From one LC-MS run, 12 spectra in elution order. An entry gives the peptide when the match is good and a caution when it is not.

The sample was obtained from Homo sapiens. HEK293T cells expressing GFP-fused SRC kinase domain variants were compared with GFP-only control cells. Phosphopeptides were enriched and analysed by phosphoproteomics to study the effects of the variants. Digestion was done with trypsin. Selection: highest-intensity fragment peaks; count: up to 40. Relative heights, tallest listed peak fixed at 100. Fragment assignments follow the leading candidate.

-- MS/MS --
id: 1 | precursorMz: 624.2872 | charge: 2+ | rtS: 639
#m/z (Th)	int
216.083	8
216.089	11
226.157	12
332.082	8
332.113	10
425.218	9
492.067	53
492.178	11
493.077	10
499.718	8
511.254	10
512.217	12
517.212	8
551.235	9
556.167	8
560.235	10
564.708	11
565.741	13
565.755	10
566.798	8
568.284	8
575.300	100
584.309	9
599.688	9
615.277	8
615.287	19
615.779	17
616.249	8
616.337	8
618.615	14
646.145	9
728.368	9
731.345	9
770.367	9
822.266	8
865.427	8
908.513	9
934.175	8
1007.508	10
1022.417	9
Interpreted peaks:
226.157	b2
511.254	y11-H3PO4++
551.235	b11++
560.235	y11++
575.300	parent-H3PO4++
615.277	parent-H2O++
615.779	parent-NH3++
770.367	y8-H3PO4
1022.417	y10
Plausible peptides:
1. KPGPSGPSES(ph)PK (0.35)
2. KPGPS(ph)GPSESPK (0.25)
3. KPGPSGPS(ph)ESPK (0.25)
The doubt is over which residue is modified.
Protein match: Chromosome alignment-maintaining phosphoprotein 1 (CHAMP1, Q96JM3)

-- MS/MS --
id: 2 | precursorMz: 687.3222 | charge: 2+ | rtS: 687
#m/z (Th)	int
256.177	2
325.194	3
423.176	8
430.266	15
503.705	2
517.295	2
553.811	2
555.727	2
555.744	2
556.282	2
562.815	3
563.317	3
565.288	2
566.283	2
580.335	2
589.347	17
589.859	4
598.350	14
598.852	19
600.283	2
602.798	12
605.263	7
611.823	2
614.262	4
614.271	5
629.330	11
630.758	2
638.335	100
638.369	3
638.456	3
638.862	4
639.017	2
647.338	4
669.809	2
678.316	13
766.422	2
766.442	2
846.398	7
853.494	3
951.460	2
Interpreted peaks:
256.177	b2
325.194	b3-H3PO4
423.176	b3
430.266	y4
555.727	b9-H2O++
565.288	b10-H3PO4++
605.263	b10-H2O++
614.271	b10++
638.335	parent-H3PO4++
678.316	parent-H2O++
846.398	b7-H3PO4
853.494	y8-H3PO4
951.460	y8
Plausible peptides:
1. VRS(ph)PTRS(ph)PSVK (0.75)
2. VRS(ph)PT(ph)RSPSVK (0.15)
The doubt is over which residue is modified.
Protein match: Histone-lysine N-methyltransferase 2A (KMT2A, Q03164)

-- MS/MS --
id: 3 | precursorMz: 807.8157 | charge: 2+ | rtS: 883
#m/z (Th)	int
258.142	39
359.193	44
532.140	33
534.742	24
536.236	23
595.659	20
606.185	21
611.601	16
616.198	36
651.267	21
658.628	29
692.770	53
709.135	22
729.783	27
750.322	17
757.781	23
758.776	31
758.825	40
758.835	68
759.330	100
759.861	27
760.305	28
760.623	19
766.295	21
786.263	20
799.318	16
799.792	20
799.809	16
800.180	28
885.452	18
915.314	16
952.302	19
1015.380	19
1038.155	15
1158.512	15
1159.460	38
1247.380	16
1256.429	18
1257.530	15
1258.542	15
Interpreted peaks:
359.193	b3
536.236	y4
606.185	internal-PPES(ph)D
651.267	y5
692.770	y11++
758.825	parent-H3PO4++
766.295	y6
1256.429	y10
Plausible peptides:
1. TEKPPES(ph)DDEEMK (0.90)
Bond coverage: 5 of 12
Protein match: Forkhead box protein N3 (FOXN3, O00409)

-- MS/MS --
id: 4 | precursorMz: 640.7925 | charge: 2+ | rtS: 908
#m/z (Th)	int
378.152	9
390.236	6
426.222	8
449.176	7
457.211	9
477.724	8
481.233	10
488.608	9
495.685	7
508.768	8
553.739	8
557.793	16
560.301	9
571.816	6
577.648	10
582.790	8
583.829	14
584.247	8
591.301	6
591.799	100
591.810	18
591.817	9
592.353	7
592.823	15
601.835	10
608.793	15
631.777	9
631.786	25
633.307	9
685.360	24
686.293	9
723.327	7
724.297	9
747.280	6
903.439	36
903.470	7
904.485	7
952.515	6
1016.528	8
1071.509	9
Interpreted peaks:
390.236	y4
449.176	b4
508.768	y10++
591.799	parent-H3PO4++
608.793	parent-CH4SO++
631.786	parent-H2O++
685.360	y7
903.439	y9
1016.528	y10
Plausible peptides:
1. S(ph)PLAM(ox)SHASGVK (0.90)
Bond coverage: 5 of 11
Protein match: Lysine-rich nucleolar protein 1 (KNOP1, Q1ED39)

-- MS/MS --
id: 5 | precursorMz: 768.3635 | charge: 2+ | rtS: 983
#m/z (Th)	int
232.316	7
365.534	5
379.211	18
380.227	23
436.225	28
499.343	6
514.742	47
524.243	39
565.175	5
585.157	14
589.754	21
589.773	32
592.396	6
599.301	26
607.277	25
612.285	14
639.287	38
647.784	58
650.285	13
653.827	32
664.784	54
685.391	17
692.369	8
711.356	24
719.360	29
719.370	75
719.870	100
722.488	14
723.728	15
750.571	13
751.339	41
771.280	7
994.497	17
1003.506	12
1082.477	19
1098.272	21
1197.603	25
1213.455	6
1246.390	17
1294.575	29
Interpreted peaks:
379.211	b3
436.225	b4
524.243	y4
589.773	b12-H3PO4++
607.277	b6-NH3
639.287	y12-NH3++
647.784	y12++
685.391	y7-H3PO4
719.370	parent-H3PO4++
719.870	parent-H3PO4++ isotope
1082.477	y10-H2O
1294.575	y12
Plausible peptides:
1. LQHGSTETASPS(ph)IK (0.45)
2. LQHGSTETAS(ph)PSIK (0.30)
3. LQHGSTET(ph)ASPSIK (0.10)
4. another sequence or form (0.15)
The doubt is over which residue is modified.
Protein match: Neuron navigator 1 (NAV1, Q8NEY1)

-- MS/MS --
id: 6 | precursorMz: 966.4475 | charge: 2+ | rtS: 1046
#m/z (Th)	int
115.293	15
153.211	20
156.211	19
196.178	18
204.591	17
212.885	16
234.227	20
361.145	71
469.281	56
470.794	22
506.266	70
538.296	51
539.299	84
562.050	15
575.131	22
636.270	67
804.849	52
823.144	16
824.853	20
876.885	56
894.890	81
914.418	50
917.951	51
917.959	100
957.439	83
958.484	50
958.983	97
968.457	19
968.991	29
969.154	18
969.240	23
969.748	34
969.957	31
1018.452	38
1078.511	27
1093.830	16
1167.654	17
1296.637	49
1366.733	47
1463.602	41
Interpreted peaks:
469.281	b5
506.266	y5
538.296	b6-H3PO4
636.270	b6
824.853	y16++
914.418	y9
957.439	parent-H2O++
1018.452	b10
1463.602	y14
Plausible peptides:
1. SPVGKS(ph)PPSTGSTYGSSQK (0.85)
2. another sequence or form (0.15)
Bond coverage: 5 of 18
Protein match: Thyroid hormone receptor-associated protein 3 (THRAP3, Q9Y2W1)

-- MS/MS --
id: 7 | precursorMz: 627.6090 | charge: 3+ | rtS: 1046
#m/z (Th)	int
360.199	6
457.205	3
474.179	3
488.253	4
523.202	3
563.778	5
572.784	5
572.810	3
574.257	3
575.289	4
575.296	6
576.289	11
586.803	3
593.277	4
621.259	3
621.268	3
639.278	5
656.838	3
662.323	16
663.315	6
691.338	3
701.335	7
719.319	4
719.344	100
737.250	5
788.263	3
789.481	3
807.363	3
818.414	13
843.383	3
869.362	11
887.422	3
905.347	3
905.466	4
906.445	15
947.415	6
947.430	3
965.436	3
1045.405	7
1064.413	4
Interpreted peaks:
360.199	y4
488.253	y5
563.778	y13-H2O++
572.784	y13++
575.289	y6
639.278	b8-H3PO4
656.838	y15++
662.323	y7
691.338	y16-H3PO4++
701.335	y8-H2O
719.344	y8
737.250	b8
807.363	b10-H3PO4
818.414	y9
887.422	y10-H2O
905.347	b10
965.436	b12-H3PO4
1045.405	b12-H2O
Plausible peptides:
1. GDAASS(ph)PAPAASVGSSQGGAR (0.90)
2. GDAAS(ph)SPAPAASVGSSQGGAR (0.10)
The doubt is over which residue is modified.
Bond coverage: 9 of 20
Protein match: Chromosome transmission fidelity protein 18 homolog (CHTF18, Q8WVB6)

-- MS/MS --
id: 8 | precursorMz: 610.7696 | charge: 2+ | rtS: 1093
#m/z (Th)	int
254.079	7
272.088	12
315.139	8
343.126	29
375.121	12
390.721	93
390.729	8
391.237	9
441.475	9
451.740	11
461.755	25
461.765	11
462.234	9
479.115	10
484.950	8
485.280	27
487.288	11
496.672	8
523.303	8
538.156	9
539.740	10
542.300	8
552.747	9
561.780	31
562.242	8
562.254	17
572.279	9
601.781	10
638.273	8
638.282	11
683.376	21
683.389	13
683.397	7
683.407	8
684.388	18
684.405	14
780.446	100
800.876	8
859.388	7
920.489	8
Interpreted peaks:
272.088	b3-H3PO4
343.126	b4-H3PO4
390.721	y7++
485.280	y4
538.156	b5
561.780	parent-H3PO4++
638.282	b7-H3PO4
683.389	y6
780.446	y7
920.489	y9-H3PO4
Plausible peptides:
1. SDS(ph)APPTPVNR (0.65)
2. S(ph)DSAPPTPVNR (0.35)
The doubt is over which residue is modified.
Protein match: Ral GTPase-activating protein subunit beta (RALGAPB, Q86X10)

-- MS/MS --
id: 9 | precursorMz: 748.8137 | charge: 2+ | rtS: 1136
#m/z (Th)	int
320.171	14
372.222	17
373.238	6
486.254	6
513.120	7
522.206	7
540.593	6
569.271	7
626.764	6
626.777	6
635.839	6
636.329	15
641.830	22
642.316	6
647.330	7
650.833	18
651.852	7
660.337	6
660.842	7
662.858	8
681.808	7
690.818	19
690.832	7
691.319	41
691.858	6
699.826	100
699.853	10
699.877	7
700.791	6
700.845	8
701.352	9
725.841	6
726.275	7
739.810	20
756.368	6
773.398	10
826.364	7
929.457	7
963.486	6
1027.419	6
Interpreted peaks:
320.171	b2
372.222	y3
486.254	b4-H3PO4
522.206	y4-NH3
626.777	b11-H3PO4++
699.826	parent-H3PO4++
739.810	parent-H2O++
773.398	b7-H3PO4
826.364	y7
1027.419	b9-H3PO4
Plausible peptides:
1. RYPS(ph)SISSS(ph)PQK (0.35)
2. RYPSS(ph)ISSS(ph)PQK (0.25)
3. RYPSSIS(ph)SS(ph)PQK (0.15)
4. RYPSSISS(ph)S(ph)PQK (0.05)
5. another sequence or form (0.20)
The doubt is over which residue is modified.
Protein match: Ubiquitin-associated protein 2-like (UBAP2L, Q14157)

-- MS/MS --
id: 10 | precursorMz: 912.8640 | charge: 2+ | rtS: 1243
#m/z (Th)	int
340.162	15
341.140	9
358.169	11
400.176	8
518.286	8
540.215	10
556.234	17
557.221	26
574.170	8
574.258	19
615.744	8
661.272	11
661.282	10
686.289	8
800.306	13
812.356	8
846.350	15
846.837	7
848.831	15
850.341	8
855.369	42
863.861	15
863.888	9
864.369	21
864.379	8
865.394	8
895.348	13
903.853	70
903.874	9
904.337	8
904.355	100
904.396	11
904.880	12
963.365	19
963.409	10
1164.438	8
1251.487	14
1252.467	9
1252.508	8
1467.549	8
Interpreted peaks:
340.162	b3-H2O
341.140	b3-NH3
358.169	b3
518.286	y4
556.234	b5-H2O
557.221	b5-NH3
574.258	b5
661.282	b6
800.306	y6
848.831	y14++
863.861	parent-H3PO4++
864.369	parent-H3PO4++ isotope
865.394	y7-H3PO4
903.853	parent-H2O++
904.355	parent-NH3++
963.365	y7
1164.438	y9
1251.487	y10
1467.549	y12
Plausible peptides:
1. QTQSESSNYDS(ph)ELEK (0.95)
Bond coverage: 7 of 14
Protein match: Transcriptional regulator ATRX (ATRX, P46100)

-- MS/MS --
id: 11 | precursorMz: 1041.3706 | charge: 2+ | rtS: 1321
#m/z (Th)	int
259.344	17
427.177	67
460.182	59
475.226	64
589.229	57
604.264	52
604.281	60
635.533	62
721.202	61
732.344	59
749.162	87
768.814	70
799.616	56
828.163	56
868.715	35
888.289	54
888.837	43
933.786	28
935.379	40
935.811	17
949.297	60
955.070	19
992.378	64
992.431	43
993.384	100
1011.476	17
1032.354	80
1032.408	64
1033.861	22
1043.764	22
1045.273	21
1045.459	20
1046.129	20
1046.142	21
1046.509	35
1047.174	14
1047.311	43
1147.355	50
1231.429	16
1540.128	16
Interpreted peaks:
460.182	b4
475.226	y5
589.229	b5
604.264	y6
935.379	y9
949.297	y16++
992.378	parent-H3PO4++
1032.354	b8
1147.355	b9
Plausible peptides:
1. IAC(cam)DEEFS(ph)DSEDEGEGGR (0.85)
2. another sequence or form (0.15)
Bond coverage: 7 of 17
Protein match: Histone deacetylase 2 (HDAC2, Q92769)

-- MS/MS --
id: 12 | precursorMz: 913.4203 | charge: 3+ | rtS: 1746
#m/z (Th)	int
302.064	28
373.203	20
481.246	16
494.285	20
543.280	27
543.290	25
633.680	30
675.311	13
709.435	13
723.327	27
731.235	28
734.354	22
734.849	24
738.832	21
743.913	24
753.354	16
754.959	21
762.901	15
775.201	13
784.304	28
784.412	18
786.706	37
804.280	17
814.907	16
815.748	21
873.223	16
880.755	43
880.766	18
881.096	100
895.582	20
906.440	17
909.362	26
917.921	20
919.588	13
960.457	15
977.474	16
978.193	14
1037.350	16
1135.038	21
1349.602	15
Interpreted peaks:
373.203	y3
543.290	b9++
675.311	b11++
880.755	parent-H3PO4+++
881.096	parent-H3PO4+++ isotope
906.440	y8
960.457	y9-NH3
977.474	y9
1349.602	b11
Plausible peptides:
1. RLEQTSVRDPS(ph)PEADAPVLGS(ph)PEK (0.55)
2. another sequence or form (0.45)